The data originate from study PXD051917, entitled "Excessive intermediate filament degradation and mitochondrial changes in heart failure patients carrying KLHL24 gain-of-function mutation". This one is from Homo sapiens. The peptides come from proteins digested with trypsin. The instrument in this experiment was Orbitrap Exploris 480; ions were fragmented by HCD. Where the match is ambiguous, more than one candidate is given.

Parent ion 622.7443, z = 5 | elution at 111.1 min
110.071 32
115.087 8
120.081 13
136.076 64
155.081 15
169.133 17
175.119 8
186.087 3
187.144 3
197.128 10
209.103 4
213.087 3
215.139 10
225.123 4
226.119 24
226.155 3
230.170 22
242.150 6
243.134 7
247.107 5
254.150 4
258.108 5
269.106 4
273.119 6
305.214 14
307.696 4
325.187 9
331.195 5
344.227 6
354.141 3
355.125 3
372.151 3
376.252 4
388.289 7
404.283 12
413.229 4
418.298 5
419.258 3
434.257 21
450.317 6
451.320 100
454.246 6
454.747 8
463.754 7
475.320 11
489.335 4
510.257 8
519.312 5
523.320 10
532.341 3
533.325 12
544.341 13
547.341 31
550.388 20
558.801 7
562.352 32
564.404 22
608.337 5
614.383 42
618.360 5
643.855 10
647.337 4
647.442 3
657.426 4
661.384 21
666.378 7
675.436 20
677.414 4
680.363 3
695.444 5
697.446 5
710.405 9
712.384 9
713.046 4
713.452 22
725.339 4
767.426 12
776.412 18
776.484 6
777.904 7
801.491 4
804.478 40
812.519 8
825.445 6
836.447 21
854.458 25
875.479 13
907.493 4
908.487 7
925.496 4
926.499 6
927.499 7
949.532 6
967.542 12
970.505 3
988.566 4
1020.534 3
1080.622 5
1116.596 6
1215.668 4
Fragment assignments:
y1+: 451.320
y2+: 550.388
y3++: 344.227
y5+: 801.491
y8+: 1116.596
y8++: 558.801
y9+: 1215.668
y9++: 608.337
y10++: 643.855
y11++: 712.384
y12++: 777.904
y16++: 970.505
y16+++: 647.337
y17+++: 680.363
b1+: 404.283
b2+: 475.320
b3+: 562.352
b4+: 675.436
b5+: 804.478
y13-H2O++: 825.445
b3-H2O+: 544.341
b4-H2O+: 657.426
a4+: 647.442
a5+: 776.484
int. GPV: 254.150
int. SGQ: 273.119
imm H: 110.071
tag ion: 305.214
Top hit: (+304.21)-VASIEIGPVSGQIMHAVGEEGGHVK(+304.21) (very strong, 99%)
Modifications: a TMTpro tag on the N-terminus and a TMTpro tag on K25; Chemical formula: C124[13C]14H227N33[15N]4O41S; Theoretical neutral mass: 3108.6887 Da; Error: -1.2 ppm; Matched intensity: 35%; Backbone bonds with an ion: 16 of 24; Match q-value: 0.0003; From protein: Titin (TTN, Q8WZ42); Precursor neutral mass: 3108.685 Da